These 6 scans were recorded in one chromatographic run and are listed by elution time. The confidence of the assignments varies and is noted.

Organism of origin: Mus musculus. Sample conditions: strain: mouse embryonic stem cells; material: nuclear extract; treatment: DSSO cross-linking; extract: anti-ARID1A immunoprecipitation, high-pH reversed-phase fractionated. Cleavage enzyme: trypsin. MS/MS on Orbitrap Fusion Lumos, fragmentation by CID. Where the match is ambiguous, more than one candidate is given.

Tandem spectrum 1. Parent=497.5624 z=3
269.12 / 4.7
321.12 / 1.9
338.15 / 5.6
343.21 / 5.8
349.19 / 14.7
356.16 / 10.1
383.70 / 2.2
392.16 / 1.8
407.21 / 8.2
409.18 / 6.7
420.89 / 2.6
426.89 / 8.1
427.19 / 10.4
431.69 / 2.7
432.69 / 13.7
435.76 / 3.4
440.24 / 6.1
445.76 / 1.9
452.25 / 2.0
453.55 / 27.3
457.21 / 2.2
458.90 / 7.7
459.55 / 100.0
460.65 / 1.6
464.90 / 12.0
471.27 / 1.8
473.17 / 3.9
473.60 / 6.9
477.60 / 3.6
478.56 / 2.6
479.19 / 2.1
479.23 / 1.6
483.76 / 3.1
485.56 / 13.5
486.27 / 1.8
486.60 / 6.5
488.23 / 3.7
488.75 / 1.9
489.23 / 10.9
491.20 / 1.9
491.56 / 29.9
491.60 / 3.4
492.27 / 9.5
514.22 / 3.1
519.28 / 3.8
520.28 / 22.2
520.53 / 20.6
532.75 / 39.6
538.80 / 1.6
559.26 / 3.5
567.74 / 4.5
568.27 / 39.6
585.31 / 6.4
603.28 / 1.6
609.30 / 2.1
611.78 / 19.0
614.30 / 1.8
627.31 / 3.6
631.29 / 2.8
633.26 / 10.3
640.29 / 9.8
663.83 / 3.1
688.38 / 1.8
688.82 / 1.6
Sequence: GGPGSASLS[Phospho]PPRGDR, probability 0.99
Peak labels: 269.12 b4 | 338.15 b5-H2O | 349.19 y6^2 | 356.16 b5 | 383.70 y7-H3PO4^2 | 409.18 b6-H2O | 427.19 b6 | 432.69 y7^2 | 440.24 y8-H3PO4^2 | 459.55 y13^3 | 464.90 precursor-H3PO4^3 | 478.56 y14^3 | 483.76 y9-H3PO4^2 | 489.23 y8^2 | 491.56 precursor-H2O^3 | 514.22 b7 | 519.28 y10-H3PO4^2 | 532.75 y9^2 | 559.26 y10-H2O^2 | 568.27 y10^2 | 609.30 b8-H2O | 611.78 y11^2 | 627.31 b8 | 631.29 y12-H2O^2 | 640.29 y12^2 | 688.82 y13^2

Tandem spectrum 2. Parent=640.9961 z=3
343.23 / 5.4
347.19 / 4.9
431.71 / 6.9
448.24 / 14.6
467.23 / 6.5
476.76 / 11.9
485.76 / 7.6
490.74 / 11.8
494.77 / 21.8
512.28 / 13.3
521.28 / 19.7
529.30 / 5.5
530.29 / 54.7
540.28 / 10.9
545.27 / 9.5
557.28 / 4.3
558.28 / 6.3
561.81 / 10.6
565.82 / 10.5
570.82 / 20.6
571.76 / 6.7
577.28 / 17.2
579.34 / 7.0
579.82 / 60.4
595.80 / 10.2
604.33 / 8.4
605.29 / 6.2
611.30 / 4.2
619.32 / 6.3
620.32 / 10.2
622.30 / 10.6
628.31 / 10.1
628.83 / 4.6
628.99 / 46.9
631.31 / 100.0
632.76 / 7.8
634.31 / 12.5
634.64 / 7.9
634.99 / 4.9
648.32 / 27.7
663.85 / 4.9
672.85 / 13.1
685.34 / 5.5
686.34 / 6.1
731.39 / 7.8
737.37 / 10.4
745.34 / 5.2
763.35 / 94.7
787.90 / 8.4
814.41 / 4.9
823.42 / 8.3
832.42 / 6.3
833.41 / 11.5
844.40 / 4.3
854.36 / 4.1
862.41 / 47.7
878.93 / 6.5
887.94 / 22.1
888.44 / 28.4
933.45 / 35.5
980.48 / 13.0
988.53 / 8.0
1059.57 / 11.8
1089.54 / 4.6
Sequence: TLKGETTTK[Formyl]AVDAETAEK, probability 0.85; anything else, probability 0.15
Peak labels: 343.23 b3 | 347.19 y3 | 431.71 y8^2 | 448.24 y4 | 467.23 y9^2 | 485.76 b9-H2O^2 | 494.77 b9^2 | 521.28 b10-H2O^2 | 529.30 b5 | 530.29 b10^2 | 545.27 y10^2 | 570.82 b11-H2O^2 | 577.28 y5 | 579.82 b11^2 | 595.80 y11^2 | 634.99 precursor-H2O^3 | 648.32 y6 | 663.85 b13-H2O^2 | 672.85 b13^2 | 731.39 b7 | 737.37 b14^2 | 745.34 y7-H2O | 763.35 y7 | 787.90 b15^2 | 814.41 b16-H2O^2 | 823.42 b16^2 | 844.40 y8-H2O | 862.41 y8 | 878.93 b17-H2O^2 | 887.94 b17^2 | 888.44 b17^2 isotope | 933.45 y9 | 988.53 b9 | 1059.57 b10 | 1089.54 y10

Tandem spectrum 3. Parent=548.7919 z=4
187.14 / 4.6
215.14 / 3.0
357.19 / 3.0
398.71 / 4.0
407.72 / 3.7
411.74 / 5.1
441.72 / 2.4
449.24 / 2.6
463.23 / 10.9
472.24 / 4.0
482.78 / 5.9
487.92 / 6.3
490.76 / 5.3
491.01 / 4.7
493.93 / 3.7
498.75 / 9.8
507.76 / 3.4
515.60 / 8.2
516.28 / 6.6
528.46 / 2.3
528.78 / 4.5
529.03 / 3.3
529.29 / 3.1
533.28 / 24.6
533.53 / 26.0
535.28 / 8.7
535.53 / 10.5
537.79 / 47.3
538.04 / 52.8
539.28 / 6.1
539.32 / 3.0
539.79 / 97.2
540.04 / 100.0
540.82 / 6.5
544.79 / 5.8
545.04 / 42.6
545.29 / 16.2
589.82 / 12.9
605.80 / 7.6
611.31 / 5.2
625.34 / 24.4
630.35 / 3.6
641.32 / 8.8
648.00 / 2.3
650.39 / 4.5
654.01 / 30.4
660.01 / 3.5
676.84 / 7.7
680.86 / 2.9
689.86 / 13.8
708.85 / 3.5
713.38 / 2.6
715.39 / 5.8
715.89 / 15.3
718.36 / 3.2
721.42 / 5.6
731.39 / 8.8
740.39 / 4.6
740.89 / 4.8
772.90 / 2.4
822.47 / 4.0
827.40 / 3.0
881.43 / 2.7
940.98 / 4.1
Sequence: TLKGETT[Dehydrated]TEAVDAATAEKVFK, probability 0.70; TLKGETTT[Dehydrated]EAVDAATAEKVFK, probability 0.05; TLKGET[Dehydrated]TTEAVDAATAEKVFK, probability 0.05; anything else, probability 0.20
Peak labels under the best match: 187.14 a2 | 215.14 b2 | 357.19 b7^2 | 398.71 b8-H2O^2 | 407.72 b8^2 | 411.74 y7^2 | 463.23 b9-H2O^2 | 472.24 b9^2 | 482.78 y9^2 | 493.93 y14^3 | 498.75 b10-H2O^2 | 507.76 b10^2 | 589.82 y11^2 | 605.80 b12-H2O^2 | 625.34 y12^2 | 630.35 b6 | 641.32 b13-H2O^2 | 650.39 y5 | 660.01 y19^3 | 676.84 b14-H2O^2 | 680.86 y13-H2O^2 | 689.86 y13^2 | 713.38 b7 | 721.42 y6 | 731.39 y14-H2O^2 | 740.39 y14^2 | 740.89 y14^2 isotope | 772.90 y15-H2O^2 | 822.47 y7 | 827.40 b17-H2O^2 | 940.98 b19-H2O^2

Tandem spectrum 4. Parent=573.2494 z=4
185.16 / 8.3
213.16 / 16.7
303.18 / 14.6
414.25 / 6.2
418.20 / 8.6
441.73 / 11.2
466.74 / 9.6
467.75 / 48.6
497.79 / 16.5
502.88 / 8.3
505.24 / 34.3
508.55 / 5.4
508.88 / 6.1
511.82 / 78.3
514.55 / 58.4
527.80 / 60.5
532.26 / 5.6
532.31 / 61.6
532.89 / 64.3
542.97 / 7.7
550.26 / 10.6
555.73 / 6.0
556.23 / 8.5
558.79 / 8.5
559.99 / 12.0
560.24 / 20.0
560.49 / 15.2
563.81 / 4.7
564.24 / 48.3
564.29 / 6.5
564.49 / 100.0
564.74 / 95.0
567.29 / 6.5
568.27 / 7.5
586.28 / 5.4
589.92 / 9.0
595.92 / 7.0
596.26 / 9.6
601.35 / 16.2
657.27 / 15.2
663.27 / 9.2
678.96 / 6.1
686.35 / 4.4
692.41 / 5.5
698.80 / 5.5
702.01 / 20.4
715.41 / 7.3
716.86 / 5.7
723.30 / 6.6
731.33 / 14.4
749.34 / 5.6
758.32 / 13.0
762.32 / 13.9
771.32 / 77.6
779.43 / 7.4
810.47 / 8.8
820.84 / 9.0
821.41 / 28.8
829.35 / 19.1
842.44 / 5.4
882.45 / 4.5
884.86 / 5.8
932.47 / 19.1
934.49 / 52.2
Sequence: QQIESYPTDSILEDQSDQR and a calcium ion in place of two protons (+37.947 Da), position not fixed by the fragments, probability 0.40; anything else, probability 0.60
Peak labels: 303.18 y2 | 418.20 y3 | 505.24 y4 | 568.27 b5-H2O | 586.28 b5 | 663.27 y11-H2O^2 | 731.33 b6-H2O | 749.34 b6 | 762.32 y13-H2O^2 | 771.32 y13^2

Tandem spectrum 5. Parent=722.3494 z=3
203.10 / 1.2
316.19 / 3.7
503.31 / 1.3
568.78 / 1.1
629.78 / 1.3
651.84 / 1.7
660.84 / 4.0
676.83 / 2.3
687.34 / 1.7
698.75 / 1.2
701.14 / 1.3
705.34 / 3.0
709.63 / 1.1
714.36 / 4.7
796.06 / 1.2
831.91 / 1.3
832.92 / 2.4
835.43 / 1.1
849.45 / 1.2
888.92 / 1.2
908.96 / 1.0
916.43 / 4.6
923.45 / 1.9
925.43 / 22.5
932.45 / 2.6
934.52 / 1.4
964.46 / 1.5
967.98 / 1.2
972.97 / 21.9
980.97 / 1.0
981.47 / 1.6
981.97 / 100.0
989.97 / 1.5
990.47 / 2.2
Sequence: SVDPGEDNVTEQTNHIIIPS, probability 0.60; anything else, probability 0.40
Peak labels: 203.10 y2 | 316.19 y3 | 916.43 b17-H2O^2 | 923.45 y17-H2O^2 | 925.43 b17^2 | 932.45 y17^2 | 972.97 b18-H2O^2 | 980.97 y18-H2O^2 | 981.47 y18-H2O^2 isotope | 981.97 b18^2 | 989.97 y18^2 | 990.47 y18^2 isotope

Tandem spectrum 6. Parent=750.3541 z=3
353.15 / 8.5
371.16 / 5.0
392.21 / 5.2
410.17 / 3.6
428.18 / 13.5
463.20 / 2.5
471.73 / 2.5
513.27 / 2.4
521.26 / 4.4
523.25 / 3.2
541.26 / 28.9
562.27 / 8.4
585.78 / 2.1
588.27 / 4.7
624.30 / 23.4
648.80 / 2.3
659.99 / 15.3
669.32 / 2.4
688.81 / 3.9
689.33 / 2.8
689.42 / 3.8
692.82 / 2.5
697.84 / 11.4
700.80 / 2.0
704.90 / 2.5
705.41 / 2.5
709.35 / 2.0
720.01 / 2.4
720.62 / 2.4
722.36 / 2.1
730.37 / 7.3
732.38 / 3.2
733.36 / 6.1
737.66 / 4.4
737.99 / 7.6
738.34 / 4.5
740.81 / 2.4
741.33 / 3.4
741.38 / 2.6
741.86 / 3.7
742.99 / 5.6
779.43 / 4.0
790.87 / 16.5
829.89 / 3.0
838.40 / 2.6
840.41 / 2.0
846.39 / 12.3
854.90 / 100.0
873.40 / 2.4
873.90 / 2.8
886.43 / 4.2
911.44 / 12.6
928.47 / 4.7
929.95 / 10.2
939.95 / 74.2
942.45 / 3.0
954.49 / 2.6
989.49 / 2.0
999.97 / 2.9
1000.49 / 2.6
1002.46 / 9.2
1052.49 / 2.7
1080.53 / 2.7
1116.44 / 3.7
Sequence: SN[Ammonia-loss]SVGIQDAFPDGSDPTFQKR, probability 0.40; anything else, probability 0.60
Peak labels: 353.15 b4-H2O | 371.16 b4 | 410.17 b5-H2O | 428.18 b5 | 513.27 a6 | 523.25 b6-H2O | 541.26 b6 | 624.30 y11^2 | 659.99 y18^3 | 669.32 b7 | 689.33 y12-NH3^2 | 697.84 y12^2 | 733.36 y13^2 | 790.87 y14^2 | 846.39 y15-NH3^2 | 854.90 y15^2 | 911.44 y16^2 | 939.95 y17^2 | 989.49 y18^2 | 1002.46 b10